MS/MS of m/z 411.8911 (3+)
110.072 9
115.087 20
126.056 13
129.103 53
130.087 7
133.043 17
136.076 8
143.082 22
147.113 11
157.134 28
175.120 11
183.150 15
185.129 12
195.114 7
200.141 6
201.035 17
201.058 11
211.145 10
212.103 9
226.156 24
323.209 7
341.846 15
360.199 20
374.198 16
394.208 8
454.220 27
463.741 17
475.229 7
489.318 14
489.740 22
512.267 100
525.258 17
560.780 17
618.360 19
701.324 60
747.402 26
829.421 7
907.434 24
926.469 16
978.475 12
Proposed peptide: IPPPKPEDGQR (prob. 0.99)
Mods: none
Molecular formula: C54H88N16O17
Calculated monoisotopic mass: 1232.6513 Da
Bonds covered: 8 of 10
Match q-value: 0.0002
Neutral mass: 1232.651 Da
Ion assignments: 175.120 (y1); 360.199 (y3); 475.229 (y4); 701.324 (y6); 829.421 (y7); 926.469 (y8); 463.741 (y8(2+)); 512.267 (y9(2+)); 341.846 (y9(3+)); 374.198 (y10(3+)); 211.145 (b2); 183.150 (a2); 323.209 (int(PPK))
Likely co-fragmented peptide: IAAAC[+57.0215]EESVRK (3+, m/z 411.88): 147.113 (y1); 185.129 (b2); 489.318 (y4); 618.360 (y5); 747.402 (y6); 907.434 (y7); 978.475 (y8)

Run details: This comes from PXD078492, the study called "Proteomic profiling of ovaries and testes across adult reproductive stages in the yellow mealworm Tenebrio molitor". The material is from Tenebrio molitor. Recorded for this sample: material: ovary; time: 1 days post-eclosion. Proteolysis was carried out with trypsin. The peptide ions were fragmented by HCD; the mass spectrometer was Q Exactive HF.